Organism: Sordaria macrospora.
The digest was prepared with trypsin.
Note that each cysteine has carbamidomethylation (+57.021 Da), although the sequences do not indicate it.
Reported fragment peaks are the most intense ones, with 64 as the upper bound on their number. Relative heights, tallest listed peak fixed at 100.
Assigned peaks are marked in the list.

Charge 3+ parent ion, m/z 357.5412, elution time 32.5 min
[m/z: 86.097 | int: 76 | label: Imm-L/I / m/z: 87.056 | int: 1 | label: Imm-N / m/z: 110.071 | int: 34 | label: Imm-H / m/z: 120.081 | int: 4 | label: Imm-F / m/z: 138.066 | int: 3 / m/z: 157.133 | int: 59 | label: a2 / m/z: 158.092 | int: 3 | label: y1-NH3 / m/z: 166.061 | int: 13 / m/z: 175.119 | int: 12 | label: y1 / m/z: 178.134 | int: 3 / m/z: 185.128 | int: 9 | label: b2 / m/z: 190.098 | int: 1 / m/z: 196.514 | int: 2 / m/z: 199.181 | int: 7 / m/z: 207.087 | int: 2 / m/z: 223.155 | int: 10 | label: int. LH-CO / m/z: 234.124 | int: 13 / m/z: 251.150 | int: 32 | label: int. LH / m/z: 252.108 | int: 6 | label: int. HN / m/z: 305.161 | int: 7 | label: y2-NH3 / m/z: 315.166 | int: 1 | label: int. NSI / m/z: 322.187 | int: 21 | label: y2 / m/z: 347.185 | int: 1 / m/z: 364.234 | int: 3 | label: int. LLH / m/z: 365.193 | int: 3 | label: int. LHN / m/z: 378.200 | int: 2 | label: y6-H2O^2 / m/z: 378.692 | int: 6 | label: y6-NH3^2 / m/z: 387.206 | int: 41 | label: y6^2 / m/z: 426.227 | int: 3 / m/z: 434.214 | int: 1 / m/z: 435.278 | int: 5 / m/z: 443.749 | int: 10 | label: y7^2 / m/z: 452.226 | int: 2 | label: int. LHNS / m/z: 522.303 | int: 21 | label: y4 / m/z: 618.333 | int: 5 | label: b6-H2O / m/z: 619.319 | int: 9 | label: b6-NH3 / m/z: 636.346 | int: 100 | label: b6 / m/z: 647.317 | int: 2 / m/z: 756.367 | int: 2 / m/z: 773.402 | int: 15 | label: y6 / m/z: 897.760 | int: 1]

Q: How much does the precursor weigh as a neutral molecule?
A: 1069.602 Da, where the mass equals 3 times (m/z − 1.00728).

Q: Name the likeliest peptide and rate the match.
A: ALLHNSIFR (very strong)

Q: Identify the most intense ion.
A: What appears at m/z 636.346 is b6, namely the first 6 residues (ALLHNS), charge 1+.

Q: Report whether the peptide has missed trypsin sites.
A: Missed cleavages: none.

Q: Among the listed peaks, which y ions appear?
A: y1, y2, y4, y6 and y7.